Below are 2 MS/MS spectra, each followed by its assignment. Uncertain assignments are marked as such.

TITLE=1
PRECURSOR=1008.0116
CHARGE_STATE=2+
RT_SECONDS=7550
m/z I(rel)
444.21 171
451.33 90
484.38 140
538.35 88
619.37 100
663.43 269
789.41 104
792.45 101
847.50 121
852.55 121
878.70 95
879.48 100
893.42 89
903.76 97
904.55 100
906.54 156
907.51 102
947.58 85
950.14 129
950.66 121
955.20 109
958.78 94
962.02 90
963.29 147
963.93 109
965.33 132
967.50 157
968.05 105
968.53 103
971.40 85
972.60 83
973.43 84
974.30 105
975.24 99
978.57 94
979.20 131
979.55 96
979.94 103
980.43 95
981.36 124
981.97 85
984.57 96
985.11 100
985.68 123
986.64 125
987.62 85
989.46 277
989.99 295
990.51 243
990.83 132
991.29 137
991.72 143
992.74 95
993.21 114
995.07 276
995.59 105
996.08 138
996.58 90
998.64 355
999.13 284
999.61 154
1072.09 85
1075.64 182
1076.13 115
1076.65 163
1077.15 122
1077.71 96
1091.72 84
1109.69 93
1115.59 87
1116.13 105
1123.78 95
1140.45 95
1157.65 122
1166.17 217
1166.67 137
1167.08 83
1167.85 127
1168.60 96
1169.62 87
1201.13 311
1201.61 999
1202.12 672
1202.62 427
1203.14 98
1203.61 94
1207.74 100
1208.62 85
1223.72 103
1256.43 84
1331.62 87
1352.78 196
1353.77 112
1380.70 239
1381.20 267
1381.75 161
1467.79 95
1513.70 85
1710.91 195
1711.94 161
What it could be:
#1 (itraq8)-GWDENVYYTVPLVR [likely]
Ions assigned: precursor-H2O++ at 998.64, b3 at 663.43, y11 at 1352.78, b5 at 906.54, y4 at 484.38, y7 at 847.50, y11 isotope at 1353.77, y10 at 1223.72, b5 isotope at 907.51, b4 at 792.45, b7 at 1168.60, y12 at 1467.79, y9 at 1109.69, b8 at 1331.62, b7 isotope at 1169.62, b10-H2O at 1513.70

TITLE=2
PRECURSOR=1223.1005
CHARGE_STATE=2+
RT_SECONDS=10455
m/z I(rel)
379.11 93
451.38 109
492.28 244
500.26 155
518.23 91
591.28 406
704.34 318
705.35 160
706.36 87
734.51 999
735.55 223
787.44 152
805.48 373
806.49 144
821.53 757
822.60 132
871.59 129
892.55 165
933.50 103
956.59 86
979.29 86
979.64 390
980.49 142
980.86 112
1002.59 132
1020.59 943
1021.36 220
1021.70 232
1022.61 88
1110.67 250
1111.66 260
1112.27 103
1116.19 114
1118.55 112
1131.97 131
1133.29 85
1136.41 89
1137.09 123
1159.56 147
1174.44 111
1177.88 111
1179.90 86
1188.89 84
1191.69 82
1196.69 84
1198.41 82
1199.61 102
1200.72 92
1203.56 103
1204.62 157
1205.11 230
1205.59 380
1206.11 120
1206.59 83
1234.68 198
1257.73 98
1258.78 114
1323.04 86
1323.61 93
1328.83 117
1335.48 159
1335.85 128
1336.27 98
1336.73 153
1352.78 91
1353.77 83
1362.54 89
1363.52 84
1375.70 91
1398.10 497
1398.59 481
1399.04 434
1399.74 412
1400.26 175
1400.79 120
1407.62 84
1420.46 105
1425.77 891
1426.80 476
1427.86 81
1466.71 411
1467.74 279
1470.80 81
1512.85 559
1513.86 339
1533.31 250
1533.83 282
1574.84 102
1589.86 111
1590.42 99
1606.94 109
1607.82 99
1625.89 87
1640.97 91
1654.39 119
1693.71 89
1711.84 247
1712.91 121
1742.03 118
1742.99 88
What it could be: none found

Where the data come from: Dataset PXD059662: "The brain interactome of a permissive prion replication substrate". The sample was sourced from Mus musculus. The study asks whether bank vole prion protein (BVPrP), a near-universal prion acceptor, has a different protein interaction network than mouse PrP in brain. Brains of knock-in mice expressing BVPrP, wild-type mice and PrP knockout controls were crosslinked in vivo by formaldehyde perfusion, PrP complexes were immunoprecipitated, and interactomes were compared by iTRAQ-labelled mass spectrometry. Experimental condition: material: brain; treatment: in vivo formaldehyde crosslinking (transcardiac perfusion); extract: anti-PrP immunoprecipitation eluate (HuM-D18 Fab), tryptic peptides. Proteins were proteolysed with trypsin. The mass spectrometer used was Orbitrap Fusion, with CID as the fragmentation method. Fragment masses are of low resolution, good to about 0.5 m/z.